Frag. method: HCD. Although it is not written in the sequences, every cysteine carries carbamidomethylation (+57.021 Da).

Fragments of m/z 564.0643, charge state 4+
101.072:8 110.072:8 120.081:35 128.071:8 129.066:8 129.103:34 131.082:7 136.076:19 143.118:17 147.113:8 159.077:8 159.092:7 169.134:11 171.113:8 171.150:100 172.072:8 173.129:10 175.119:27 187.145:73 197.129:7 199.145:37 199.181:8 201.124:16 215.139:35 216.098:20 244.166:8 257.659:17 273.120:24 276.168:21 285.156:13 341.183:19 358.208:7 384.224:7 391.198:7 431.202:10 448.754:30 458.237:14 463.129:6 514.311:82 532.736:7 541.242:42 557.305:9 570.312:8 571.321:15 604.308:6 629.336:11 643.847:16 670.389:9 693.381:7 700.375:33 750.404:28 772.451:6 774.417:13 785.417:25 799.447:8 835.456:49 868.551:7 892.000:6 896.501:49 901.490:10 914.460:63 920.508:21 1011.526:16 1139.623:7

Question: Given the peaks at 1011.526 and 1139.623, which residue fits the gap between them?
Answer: Observed 128.097, residue mass 128.095, matched to lysine (K).

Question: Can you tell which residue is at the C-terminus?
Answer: It is arginine (R).

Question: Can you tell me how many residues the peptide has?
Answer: The peptide is 21 residues long.

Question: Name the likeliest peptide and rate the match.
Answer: VVTNGLGINVFKDPVADPNKR
Estimated confidence: 99%

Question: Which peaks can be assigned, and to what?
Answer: y1 at 175.12, y4 at 514.31, y4++ at 257.66, y5 at 629.34, y6 at 700.38, y7 at 799.45, y8 at 896.50, y8++ at 448.75, y9 at 1011.53, y10 at 1139.62, y10++ at 570.31, y11++ at 643.85, y12++ at 693.38, y13++ at 750.40, y15++ at 835.46, y15+++ at 557.31, y16++ at 892.00, y17++ at 920.51, b2 at 199.15, a2 at 171.15, internal GL-CO at 143.12, internal PV-CO at 169.13, internal GL at 171.11, internal NG at 172.07, internal VT-CO at 173.13, internal PV at 197.13, internal VT at 201.12, internal TN at 216.10, internal TNG at 273.12, internal NGL at 285.16, internal KDP at 341.18, internal GINV at 384.22, internal FKD at 391.20, Imm-F at 120.08

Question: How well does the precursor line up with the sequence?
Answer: Referenced to the computed m/z of 564.0642, the error is +0.2 ppm.

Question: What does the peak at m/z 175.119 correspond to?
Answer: Assignment for m/z 175.119: y1, i.e. the last residue (R), charge 1+.